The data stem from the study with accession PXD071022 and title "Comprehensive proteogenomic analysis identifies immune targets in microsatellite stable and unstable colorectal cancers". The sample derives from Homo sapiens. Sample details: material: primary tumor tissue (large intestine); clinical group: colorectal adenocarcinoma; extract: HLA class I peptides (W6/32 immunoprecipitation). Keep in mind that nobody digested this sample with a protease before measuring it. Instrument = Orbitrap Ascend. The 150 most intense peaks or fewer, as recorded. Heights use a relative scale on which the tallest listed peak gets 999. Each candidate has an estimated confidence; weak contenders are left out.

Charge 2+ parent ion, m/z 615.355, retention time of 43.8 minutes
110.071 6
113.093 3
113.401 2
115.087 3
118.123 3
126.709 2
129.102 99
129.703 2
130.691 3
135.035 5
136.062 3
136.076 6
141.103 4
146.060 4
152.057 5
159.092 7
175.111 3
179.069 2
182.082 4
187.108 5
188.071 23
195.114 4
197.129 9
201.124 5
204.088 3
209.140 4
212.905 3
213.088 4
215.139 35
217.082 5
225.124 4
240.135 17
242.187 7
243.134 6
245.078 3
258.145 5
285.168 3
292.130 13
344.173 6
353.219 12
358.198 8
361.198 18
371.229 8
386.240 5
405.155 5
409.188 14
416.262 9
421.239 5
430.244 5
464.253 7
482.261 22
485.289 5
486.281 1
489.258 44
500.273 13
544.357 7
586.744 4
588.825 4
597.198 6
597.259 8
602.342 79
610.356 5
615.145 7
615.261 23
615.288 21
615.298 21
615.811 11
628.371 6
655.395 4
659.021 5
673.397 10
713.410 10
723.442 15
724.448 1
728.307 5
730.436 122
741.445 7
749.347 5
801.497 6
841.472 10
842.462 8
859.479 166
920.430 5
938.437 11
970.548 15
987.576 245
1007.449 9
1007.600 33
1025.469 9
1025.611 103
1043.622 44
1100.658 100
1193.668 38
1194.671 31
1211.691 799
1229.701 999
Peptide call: ELKEKIQRW
Estimated confidence: secure
Other candidates: none close
Modifications: none
Formula: C56H92N16O15
Matched intensity: 60%
Backbone bonds with an ion: 8 of 8
Species: Homo sapiens
Measured neutral mass: 1228.695 Da
Ions assigned:
361.198,y2
489.258,y3
602.342,y4
730.436,y5
859.479,y6
430.244,y6++
987.576,y7
1100.658,y8
243.134,b2
371.229,b3
500.273,b4
628.371,b5
741.445,b6
1025.611,b8
344.173,y2-NH3
713.410,y5-NH3
841.472,y6-H2O
421.239,y6-H2O++
970.548,y7-NH3
485.289,y7-H2O++
225.124,b2-H2O
353.219,b3-H2O
482.261,b4-H2O
610.356,b5-H2O
723.442,b6-H2O
1007.600,b8-H2O
215.139,a2
1229.701,parent
386.240,int. KEK
159.092,imm. W
724.448,b6-H2O M+1